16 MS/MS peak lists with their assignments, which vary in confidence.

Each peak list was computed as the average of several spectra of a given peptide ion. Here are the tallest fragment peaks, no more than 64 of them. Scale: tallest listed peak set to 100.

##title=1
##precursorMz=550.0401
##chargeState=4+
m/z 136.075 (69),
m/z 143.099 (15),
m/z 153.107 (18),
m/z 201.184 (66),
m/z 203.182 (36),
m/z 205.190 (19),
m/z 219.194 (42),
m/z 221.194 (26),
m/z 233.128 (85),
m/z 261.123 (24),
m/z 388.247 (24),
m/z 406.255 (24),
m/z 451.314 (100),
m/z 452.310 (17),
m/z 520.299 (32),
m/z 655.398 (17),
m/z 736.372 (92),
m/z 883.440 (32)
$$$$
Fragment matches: 451.314 y1 +K[iTRAQ8plex] | 655.398 y3 +GF | 406.255 b1 +[iTRAQ8plex]-T | 520.299 b2 +N | 736.372 b4 +TD | 883.440 b5 +F | 233.128 internal-PY-CO | 261.123 internal-PY | 136.075 immonium Y | 452.310 y1 13C
Top hit: [iTRAQ8plex]-TNTDFLPYNGDGFK[iTRAQ8plex]
Chance of being right: 90%
Matched intensity: 67%
Bonds covered: 6 of 13

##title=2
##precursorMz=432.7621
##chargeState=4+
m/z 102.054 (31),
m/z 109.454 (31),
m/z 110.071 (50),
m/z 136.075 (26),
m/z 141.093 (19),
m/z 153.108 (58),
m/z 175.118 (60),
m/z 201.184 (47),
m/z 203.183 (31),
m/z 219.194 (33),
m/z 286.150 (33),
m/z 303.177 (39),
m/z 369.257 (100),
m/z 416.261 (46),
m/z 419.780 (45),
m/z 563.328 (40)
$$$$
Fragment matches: 175.118 y1 +R | 303.177 y2 +Q | 416.261 y3 +I | 563.328 y4 +F | 369.257 b1²⁺ +[iTRAQ8plex]-K[iTRAQ8plex] | 286.150 y2-NH3 | 102.054 immonium E
Top hit: [iTRAQ8plex]-K[iTRAQ8plex]EVAEFIQR
Chance of being right: 99%
Matched intensity: 51%
Bonds covered: 5 of 8

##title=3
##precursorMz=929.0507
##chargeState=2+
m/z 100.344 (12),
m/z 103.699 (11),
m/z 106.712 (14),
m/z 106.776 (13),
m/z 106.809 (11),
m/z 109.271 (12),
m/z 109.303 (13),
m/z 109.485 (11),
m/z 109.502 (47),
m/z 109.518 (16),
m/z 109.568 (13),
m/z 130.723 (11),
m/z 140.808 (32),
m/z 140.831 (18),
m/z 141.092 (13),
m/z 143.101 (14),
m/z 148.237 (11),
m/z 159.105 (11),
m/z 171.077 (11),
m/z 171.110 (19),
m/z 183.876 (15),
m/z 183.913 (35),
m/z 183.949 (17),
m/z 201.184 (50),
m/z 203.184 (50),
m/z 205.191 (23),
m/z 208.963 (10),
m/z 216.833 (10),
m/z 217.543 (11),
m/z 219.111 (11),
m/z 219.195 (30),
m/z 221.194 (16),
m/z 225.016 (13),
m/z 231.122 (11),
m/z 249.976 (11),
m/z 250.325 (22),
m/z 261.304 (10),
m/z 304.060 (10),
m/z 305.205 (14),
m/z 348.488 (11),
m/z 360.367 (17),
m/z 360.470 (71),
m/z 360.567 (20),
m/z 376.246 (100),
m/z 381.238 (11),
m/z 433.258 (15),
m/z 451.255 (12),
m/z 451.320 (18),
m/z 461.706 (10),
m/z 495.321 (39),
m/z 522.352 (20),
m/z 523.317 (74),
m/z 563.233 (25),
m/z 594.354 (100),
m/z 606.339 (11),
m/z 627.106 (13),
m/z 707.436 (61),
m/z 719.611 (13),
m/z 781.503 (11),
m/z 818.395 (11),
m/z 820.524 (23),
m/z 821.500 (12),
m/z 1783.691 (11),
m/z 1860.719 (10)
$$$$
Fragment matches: 451.320 y1 +K[iTRAQ8plex] | 522.352 y2 +A | 821.500 y5 +EGI | 376.246 b1 +[iTRAQ8plex]-A | 523.317 b2 +F | 594.354 b3 +A | 707.436 b4 +L | 820.524 b5 +L | 495.321 a2
Top hit: [iTRAQ8plex]-AFALLSEEGIAK[iTRAQ8plex]
Chance of being right: 99%
Matched intensity: 32%
Bonds covered: 8 of 11

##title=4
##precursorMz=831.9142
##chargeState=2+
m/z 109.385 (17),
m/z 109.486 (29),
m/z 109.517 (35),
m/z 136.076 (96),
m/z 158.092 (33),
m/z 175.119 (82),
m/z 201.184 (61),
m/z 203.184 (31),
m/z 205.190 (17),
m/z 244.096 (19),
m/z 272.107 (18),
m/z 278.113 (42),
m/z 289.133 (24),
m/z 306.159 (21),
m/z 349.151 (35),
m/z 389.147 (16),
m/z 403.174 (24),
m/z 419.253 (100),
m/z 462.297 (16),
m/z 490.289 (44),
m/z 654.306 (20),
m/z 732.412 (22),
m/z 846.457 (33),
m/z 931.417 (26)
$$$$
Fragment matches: 175.119 y1 +R | 306.159 y2 +M | 654.306 y5 +AYN | 931.417 y7 +NY | 419.253 b1 +[iTRAQ8plex]-N | 490.289 b2 +A | 732.412 b4 +LE | 846.457 b5 +N | 158.092 y1-NH3 | 289.133 y2-NH3 | 403.174 y3-NH3 | 462.297 a2 | 244.096 internal-EN | 278.113 internal-NY | 349.151 internal-NYA | 136.076 immonium Y
Top hit: [iTRAQ8plex]-NALENYAYNMR
Chance of being right: 99%
Matched intensity: 74%
Bonds covered: 7 of 10

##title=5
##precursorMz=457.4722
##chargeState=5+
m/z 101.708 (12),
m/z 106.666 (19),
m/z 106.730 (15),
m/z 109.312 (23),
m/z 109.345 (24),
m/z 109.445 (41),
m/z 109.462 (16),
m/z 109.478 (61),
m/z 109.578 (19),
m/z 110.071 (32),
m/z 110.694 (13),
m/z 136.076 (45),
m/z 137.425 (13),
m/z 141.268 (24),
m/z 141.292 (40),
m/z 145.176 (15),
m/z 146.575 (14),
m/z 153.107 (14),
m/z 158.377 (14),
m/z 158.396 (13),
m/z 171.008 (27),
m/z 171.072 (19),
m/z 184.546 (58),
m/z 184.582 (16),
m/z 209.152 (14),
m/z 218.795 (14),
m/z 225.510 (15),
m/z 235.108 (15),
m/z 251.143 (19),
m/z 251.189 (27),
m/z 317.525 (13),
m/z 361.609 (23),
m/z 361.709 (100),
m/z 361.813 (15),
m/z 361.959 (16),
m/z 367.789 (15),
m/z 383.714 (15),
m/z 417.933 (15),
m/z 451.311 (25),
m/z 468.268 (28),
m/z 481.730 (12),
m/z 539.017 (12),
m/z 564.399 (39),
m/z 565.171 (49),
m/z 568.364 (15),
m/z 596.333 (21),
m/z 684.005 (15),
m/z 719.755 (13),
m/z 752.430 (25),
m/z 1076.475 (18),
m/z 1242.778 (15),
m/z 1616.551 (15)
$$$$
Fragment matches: 451.311 y1 +K[iTRAQ8plex] | 564.399 y2 +L | 468.268 b1 +[iTRAQ8plex]-Y | 596.333 b3 +AG | 752.430 b5 +VG | 110.071 immonium H | 136.076 immonium Y
Top hit: [iTRAQ8plex]-YAGVGAAIEYAVLHLK[iTRAQ8plex]
Chance of being right: 90%
Matched intensity: 18%
Bonds covered: 5 of 15

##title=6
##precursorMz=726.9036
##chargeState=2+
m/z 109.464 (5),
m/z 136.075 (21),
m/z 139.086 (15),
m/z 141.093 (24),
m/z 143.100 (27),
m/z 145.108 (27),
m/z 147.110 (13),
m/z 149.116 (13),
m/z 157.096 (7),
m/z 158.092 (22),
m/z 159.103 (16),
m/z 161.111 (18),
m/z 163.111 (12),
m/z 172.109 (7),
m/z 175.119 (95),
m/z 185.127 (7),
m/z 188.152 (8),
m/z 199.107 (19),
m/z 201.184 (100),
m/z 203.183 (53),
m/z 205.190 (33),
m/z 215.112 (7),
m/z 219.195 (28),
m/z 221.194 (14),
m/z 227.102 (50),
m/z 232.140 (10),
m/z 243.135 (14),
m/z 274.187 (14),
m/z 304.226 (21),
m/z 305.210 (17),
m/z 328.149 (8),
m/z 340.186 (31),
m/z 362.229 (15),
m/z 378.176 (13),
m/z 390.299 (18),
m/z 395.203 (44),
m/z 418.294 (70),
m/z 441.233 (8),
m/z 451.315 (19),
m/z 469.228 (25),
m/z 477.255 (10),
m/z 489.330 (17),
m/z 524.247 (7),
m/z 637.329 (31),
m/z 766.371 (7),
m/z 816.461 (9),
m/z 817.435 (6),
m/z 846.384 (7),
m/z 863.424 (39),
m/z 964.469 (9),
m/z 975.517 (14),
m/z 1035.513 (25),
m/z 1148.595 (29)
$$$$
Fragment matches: 175.119 y1 +R | 232.140 y2 +G | 395.203 y3 +Y | 524.247 y4 +E | 637.329 y5 +L | 766.371 y6 +E | 863.424 y7 +P | 964.469 y8 +T | 1035.513 y9 +A | 418.294 b1 +[iTRAQ8plex]-L | 489.330 b2 +A | 158.092 y1-NH3 | 215.112 y2-NH3 | 378.176 y3-NH3 | 390.299 a1 | 328.149 internal-TPE | 340.186 internal-PEL | 441.233 internal-TPEL | 469.228 internal-PELE | 136.075 immonium Y | 305.210 whole tag
Top hit: [iTRAQ8plex]-LATPELEYGR
Chance of being right: 99%
Matched intensity: 44%
Bonds covered: 9 of 9

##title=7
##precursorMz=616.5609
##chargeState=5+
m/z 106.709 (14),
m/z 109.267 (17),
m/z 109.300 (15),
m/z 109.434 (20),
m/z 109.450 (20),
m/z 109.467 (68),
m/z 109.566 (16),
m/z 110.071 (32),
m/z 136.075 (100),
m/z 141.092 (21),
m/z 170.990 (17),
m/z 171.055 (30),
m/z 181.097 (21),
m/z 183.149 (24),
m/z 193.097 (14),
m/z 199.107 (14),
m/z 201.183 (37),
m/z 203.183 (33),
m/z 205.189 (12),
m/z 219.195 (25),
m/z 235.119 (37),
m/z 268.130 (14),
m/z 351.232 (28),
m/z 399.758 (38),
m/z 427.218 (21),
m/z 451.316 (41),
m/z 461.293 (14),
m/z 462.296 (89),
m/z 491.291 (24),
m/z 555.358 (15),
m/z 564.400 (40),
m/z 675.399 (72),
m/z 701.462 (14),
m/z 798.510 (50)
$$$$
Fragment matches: 451.316 y1 +K[iTRAQ8plex] | 564.400 y2 +L | 701.462 y3 +H | 351.232 y3²⁺ | 798.510 y4 +P | 399.758 y4²⁺ | 555.358 y7²⁺ +PTL | 491.291 b1 +[iTRAQ8plex]-W | 462.296 b2²⁺ +K[iTRAQ8plex] | 675.399 b6²⁺ | 181.097 internal-PT-H2O | 199.107 internal-PT | 235.119 internal-PH | 427.218 internal-PLTD | 110.071 immonium H | 136.075 immonium Y
Top hit: [iTRAQ8plex]-WK[iTRAQ8plex]PLTDVVDGYSPTLPHLK[iTRAQ8plex]
Chance of being right: 90%
Matched intensity: 61%
Bonds covered: 8 of 18

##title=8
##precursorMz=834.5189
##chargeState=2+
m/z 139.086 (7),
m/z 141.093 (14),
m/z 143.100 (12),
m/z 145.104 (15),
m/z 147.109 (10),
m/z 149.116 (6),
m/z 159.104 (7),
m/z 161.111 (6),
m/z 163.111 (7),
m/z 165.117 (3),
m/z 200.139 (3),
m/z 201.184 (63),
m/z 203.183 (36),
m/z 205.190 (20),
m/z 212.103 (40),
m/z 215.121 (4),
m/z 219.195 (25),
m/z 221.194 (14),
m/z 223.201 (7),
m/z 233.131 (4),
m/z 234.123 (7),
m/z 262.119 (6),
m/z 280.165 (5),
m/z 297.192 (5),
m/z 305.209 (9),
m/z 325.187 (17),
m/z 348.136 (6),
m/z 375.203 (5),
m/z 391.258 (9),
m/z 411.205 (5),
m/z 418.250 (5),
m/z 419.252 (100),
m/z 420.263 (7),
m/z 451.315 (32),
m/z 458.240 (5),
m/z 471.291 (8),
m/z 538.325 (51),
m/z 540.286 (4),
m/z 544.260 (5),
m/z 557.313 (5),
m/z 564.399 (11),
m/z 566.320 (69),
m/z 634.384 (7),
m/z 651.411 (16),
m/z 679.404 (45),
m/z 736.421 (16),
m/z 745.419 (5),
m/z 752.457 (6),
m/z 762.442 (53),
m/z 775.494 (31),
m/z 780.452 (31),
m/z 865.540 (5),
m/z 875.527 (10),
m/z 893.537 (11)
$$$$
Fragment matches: 451.315 y1 +K[iTRAQ8plex] | 564.399 y2 +I | 775.494 y4 +PN | 419.252 b1 +[iTRAQ8plex]-N | 566.320 b2 +F | 679.404 b3 +L | 780.452 b4 +T | 893.537 b5 +L | 762.442 b4-H2O | 875.527 b5-H2O | 391.258 a1 | 538.325 a2 | 651.411 a3 | 752.457 a4 | 865.540 a5 | 212.103 internal-PN | 325.187 internal-LPN | 305.209 whole tag
Top hit: [iTRAQ8plex]-NFLTLPNIK[iTRAQ8plex]
Chance of being right: 99%
Matched intensity: 60%
Bonds covered: 7 of 8

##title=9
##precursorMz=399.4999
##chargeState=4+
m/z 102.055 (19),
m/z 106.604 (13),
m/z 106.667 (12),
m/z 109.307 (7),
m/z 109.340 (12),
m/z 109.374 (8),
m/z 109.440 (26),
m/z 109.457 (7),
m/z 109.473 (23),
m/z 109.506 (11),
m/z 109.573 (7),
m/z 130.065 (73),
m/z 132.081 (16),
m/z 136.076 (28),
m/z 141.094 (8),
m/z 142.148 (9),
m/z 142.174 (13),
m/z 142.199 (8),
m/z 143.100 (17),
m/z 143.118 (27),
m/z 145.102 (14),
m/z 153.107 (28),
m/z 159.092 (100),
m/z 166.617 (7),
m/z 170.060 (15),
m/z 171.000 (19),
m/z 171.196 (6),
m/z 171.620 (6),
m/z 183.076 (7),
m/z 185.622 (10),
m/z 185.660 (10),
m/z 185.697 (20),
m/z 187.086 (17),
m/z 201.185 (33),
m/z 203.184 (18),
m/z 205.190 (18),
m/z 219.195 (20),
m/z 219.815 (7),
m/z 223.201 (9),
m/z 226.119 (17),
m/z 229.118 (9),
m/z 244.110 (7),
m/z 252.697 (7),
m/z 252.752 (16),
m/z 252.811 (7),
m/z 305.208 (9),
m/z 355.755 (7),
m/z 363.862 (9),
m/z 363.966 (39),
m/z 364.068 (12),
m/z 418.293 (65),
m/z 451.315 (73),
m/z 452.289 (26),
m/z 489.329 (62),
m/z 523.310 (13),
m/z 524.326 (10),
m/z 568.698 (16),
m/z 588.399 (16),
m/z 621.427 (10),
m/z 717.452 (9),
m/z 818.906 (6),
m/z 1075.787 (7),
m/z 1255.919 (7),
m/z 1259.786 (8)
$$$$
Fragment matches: 451.315 y1 +K[iTRAQ8plex] | 621.427 y3 +GL | 418.293 b1 +[iTRAQ8plex]-L | 489.329 b2 +A | 588.399 b3 +V | 102.055 immonium E | 159.092 immonium W | 305.208 whole tag
Top hit: [iTRAQ8plex]-LAVEAWGLK[iTRAQ8plex]
Chance of being right: 99%
Matched intensity: 30%
Bonds covered: 5 of 8

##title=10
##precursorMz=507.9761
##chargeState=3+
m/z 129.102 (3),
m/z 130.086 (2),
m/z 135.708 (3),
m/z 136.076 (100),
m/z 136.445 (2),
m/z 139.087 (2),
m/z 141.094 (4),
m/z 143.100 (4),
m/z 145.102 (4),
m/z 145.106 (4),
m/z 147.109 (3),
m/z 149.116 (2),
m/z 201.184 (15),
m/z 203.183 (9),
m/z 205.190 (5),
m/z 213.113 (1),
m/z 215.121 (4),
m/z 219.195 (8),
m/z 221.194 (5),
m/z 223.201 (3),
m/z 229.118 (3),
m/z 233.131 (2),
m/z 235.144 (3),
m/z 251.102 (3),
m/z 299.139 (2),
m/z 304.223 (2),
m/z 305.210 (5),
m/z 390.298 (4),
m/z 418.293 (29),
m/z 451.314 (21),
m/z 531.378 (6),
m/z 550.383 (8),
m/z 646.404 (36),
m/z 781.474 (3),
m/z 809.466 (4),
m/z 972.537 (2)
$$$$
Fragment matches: 451.314 y1 +K[iTRAQ8plex] | 550.383 y2 +V | 418.293 b1 +[iTRAQ8plex]-L | 531.378 b2 +I | 646.404 b3 +D | 809.466 b4 +Y | 972.537 b5 +Y | 390.298 a1 | 781.474 a4 | 229.118 internal-ID | 136.076 immonium Y | 305.210 whole tag
Top hit: [iTRAQ8plex]-LIDYYVK[iTRAQ8plex]
Chance of being right: 99%
Matched intensity: 70%
Bonds covered: 6 of 6

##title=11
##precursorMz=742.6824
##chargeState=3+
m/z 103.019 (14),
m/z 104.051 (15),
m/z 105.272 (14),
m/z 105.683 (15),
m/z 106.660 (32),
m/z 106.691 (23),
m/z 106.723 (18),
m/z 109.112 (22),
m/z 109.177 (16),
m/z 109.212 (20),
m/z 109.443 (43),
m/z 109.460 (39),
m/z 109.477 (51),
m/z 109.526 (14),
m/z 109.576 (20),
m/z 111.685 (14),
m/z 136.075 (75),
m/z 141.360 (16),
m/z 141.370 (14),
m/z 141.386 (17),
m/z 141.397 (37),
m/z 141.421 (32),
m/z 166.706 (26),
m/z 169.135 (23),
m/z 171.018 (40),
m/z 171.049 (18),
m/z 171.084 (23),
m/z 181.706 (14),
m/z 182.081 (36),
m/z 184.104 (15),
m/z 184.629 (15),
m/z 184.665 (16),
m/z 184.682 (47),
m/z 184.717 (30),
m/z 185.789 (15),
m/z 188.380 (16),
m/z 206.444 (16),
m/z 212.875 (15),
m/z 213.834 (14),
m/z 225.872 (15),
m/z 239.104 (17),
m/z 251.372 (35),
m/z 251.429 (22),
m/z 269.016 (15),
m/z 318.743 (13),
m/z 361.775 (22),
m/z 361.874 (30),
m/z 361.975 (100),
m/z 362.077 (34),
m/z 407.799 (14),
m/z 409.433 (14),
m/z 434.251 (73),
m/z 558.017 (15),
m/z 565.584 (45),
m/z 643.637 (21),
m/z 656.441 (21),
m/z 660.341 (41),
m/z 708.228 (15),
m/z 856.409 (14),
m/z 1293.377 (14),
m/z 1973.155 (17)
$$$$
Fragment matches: 182.081 y1 +Y | 239.104 y2 +G | 434.251 b1 +[iTRAQ8plex]-E | 660.341 b3 +PE | 104.051 immonium M | 136.075 immonium Y
Top hit: [iTRAQ8plex]-EPEPVPVGNPMDNSGYGY
Chance of being right: 60%

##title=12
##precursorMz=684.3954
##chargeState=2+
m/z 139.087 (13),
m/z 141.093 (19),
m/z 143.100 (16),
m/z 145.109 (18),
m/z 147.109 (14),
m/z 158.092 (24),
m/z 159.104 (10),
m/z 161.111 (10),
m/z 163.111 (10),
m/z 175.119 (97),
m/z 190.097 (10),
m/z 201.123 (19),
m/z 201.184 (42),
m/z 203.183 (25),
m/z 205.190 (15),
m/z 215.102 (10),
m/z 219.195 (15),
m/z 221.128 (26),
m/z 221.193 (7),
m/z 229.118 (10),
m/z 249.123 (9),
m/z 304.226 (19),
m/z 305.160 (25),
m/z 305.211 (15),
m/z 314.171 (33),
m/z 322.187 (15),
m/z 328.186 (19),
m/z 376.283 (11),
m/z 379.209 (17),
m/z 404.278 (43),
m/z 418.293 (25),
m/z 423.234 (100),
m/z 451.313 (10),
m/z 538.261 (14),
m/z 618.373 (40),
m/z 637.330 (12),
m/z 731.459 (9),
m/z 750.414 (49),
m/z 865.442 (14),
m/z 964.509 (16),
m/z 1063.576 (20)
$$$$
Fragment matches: 175.119 y1 +R | 322.187 y2 +F | 423.234 y3 +T | 538.261 y4 +D | 637.330 y5 +V | 750.414 y6 +I | 865.442 y7 +D | 964.509 y8 +V | 404.278 b1 +[iTRAQ8plex]-V | 618.373 b3 +VD | 731.459 b4 +I | 158.092 y1-NH3 | 305.160 y2-NH3 | 376.283 a1 | 201.123 internal-DI-CO | 215.102 internal-VD | 221.128 internal-TF-CO | 229.118 internal-DI | 249.123 internal-TF | 328.186 internal-VDI | 305.211 whole tag
Top hit: [iTRAQ8plex]-VVDIVDTFR
Chance of being right: 99%
Matched intensity: 62%
Bonds covered: 8 of 8

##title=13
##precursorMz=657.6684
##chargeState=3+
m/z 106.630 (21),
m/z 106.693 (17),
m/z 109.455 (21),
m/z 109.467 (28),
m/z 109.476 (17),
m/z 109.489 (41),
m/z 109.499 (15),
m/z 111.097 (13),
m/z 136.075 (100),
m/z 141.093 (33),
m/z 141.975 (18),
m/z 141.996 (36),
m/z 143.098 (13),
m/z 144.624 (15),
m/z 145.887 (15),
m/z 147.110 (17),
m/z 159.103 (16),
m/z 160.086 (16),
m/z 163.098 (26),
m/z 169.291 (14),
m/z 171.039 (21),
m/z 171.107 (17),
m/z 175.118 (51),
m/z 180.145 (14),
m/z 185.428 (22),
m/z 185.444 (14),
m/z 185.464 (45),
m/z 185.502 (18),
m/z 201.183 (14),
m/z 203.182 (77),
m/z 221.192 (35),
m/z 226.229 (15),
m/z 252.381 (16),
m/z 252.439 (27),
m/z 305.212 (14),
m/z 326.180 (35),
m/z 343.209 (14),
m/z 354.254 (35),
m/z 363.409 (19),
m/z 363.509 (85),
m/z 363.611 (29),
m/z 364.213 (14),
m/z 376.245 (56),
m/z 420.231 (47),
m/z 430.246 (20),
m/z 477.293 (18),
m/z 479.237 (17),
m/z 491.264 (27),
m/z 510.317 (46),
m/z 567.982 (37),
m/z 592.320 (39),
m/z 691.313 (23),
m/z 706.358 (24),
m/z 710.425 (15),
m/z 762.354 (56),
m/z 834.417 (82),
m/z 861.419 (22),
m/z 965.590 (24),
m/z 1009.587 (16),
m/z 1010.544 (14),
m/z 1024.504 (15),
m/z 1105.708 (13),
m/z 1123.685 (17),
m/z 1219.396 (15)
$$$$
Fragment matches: 175.118 y1 +R | 343.209 y3 +PA | 430.246 y4 +S | 691.313 y6 +TC[Carbamidomethyl] | 762.354 y7 +A | 861.419 y8 +V | 1024.504 y9 +Y | 376.245 b1 +[iTRAQ8plex]-A | 477.293 b2 +T | 592.320 b3 +D | 706.358 b4 +N | 834.417 b5 +Q | 326.180 y3-NH3 | 136.075 immonium Y | 305.212 whole tag
Top hit: [iTRAQ8plex]-ATDNQLYVATC[Carbamidomethyl]SPAR
Chance of being right: 99%
Matched intensity: 32%
Bonds covered: 12 of 14

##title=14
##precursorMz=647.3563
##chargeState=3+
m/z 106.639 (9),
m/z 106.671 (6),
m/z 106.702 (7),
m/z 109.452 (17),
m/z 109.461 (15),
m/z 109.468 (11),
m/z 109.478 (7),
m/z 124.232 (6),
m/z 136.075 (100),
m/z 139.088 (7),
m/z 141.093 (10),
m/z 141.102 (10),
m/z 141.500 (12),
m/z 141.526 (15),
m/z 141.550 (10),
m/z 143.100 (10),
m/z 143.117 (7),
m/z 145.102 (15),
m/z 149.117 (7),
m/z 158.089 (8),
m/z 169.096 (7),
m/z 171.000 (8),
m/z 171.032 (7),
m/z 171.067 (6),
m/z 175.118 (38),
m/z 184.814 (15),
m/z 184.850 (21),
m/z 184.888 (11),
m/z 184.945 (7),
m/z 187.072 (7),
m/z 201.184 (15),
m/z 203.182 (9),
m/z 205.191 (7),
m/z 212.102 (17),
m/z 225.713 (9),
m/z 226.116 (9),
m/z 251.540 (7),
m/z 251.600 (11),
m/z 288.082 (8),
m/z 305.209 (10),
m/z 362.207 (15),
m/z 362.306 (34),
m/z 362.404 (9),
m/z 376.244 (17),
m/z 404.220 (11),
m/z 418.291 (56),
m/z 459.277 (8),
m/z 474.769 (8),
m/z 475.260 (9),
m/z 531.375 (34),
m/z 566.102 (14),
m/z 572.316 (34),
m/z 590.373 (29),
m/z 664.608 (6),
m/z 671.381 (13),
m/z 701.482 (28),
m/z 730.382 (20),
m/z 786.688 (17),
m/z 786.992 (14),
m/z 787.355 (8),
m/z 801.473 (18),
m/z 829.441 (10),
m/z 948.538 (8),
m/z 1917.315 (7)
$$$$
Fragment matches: 175.118 y1 +R | 730.382 y8 | 829.441 y9 +V | 376.244 b1 +[iTRAQ8plex]-A | 590.373 b3 +TL | 801.473 b5 +PN | 948.538 b6 +F | 158.089 y1-NH3 | 459.277 b2-H2O | 136.075 immonium Y | 305.209 whole tag
Top hit: [iTRAQ8plex]-ATLPNFYVAAGIGGER
Chance of being right: 90%
Matched intensity: 28%
Bonds covered: 7 of 15

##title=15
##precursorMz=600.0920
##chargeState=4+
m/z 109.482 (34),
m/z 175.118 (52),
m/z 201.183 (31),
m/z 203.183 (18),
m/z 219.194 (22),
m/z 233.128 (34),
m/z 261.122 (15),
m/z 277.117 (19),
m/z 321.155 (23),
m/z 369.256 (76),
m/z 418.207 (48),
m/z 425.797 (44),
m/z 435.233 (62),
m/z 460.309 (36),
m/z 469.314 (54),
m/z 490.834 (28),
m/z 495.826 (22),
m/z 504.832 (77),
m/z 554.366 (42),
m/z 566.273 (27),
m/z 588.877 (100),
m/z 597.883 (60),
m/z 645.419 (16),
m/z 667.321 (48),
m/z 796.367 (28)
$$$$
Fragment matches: 175.118 y1 +R | 435.233 y3 +PY | 566.273 y4 +M | 667.321 y5 +T | 796.367 y6 +E | 369.256 b1²⁺ +[iTRAQ8plex]-K[iTRAQ8plex] | 425.797 b2²⁺ +I | 469.314 b3²⁺ +S | 504.832 b4²⁺ +A | 554.366 b5²⁺ +V | 597.883 b6²⁺ +S | 321.155 y2-NH3 | 418.207 y3-NH3 | 460.309 b3-H2O²⁺ | 495.826 b4-H2O²⁺ | 588.877 b6-H2O²⁺ | 645.419 b7-H2O²⁺ | 233.128 internal-PY-CO | 261.122 internal-PY | 277.117 internal-FE
Top hit: [iTRAQ8plex]-K[iTRAQ8plex]ISAVSIFFETMPYR
Chance of being right: 99%
Matched intensity: 87%
Bonds covered: 11 of 14

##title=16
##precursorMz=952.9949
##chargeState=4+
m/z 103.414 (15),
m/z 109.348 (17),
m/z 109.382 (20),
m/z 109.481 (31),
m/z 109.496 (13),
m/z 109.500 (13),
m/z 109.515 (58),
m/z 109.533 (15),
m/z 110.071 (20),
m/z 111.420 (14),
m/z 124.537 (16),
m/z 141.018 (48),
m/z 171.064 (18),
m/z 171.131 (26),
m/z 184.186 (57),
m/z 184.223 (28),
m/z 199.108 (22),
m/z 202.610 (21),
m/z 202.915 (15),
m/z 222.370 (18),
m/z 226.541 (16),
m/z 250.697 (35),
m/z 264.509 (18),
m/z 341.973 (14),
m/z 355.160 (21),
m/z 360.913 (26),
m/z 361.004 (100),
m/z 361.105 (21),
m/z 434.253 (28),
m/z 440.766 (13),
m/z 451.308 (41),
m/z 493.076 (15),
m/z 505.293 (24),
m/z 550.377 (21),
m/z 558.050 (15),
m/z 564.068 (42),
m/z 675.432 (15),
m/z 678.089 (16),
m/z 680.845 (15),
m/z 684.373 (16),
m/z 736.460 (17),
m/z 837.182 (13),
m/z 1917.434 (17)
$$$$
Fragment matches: 451.308 y1 +K[iTRAQ8plex] | 550.377 y2 +V | 736.460 y3 +W | 434.253 b1 +[iTRAQ8plex]-E | 505.293 b2 +A | 110.071 immonium H
Top hit: [iTRAQ8plex]-EAPEGSFILLHGC[Carbamidomethyl]AHNPTGIDPTPEQWVK[iTRAQ8plex]
Chance of being right: 60%

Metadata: The sample was taken from Arabidopsis thaliana. Fragmented using HCD.